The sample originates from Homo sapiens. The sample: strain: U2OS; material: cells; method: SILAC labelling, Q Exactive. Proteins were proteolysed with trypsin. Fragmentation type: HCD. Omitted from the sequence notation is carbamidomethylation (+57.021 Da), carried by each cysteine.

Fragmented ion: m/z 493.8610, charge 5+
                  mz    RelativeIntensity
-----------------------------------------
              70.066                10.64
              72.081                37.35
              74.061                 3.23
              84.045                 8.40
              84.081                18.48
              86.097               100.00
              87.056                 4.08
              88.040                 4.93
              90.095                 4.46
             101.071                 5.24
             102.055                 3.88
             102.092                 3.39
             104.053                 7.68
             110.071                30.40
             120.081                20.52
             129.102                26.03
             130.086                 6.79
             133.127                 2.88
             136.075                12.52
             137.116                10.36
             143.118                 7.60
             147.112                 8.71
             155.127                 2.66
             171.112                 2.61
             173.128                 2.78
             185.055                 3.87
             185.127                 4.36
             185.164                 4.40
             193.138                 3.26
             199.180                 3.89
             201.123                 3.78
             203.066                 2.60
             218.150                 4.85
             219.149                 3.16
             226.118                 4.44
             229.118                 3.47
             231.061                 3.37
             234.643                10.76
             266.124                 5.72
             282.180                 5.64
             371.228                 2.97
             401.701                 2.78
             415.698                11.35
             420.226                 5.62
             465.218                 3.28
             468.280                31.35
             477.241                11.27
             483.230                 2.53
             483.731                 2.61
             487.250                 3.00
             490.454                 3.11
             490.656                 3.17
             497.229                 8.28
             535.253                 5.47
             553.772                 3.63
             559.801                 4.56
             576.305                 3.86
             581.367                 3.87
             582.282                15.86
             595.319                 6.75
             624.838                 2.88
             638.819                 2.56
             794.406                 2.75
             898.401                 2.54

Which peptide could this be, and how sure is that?
HQAQIDHYLGLANKNVKDAMAK [secure]

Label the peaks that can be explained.
  72.081 imm(V)
  74.061 y1(2+)
  84.045 imm(Q-17)
  84.081 imm(K-17)
  86.097 imm(L/I)
  87.056 imm(N)
  88.040 imm(D)
  101.071 imm(Q)
  104.053 imm(M)
  110.071 imm(H)
  129.102 y1-18
  130.086 y1-17
  136.075 imm(Y)
  143.118 int LG-28
  147.112 y1
  171.112 int LG
  185.127 int LA
  201.123 y2-17
  218.150 y2
  229.118 int ID
  266.124 b2
  415.698 b7(2+)
  420.226 y4
  465.218 b4
  490.454 parent-17(5+)
  490.656 parent-17(5+) iso1
  497.229 b8(2+)
  535.253 y5
  553.772 b9(2+)
  559.801 y10(2+)
  582.282 b10(2+)
  595.319 y11(2+)
  638.819 b11(2+)

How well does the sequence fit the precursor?
Against the calculated m/z of 493.8602, the error is +1.7 ppm.

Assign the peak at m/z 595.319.
The peak at m/z 595.319 is y11(2+): the last 11 residues (ANKNVKDAMAK), charge 2+.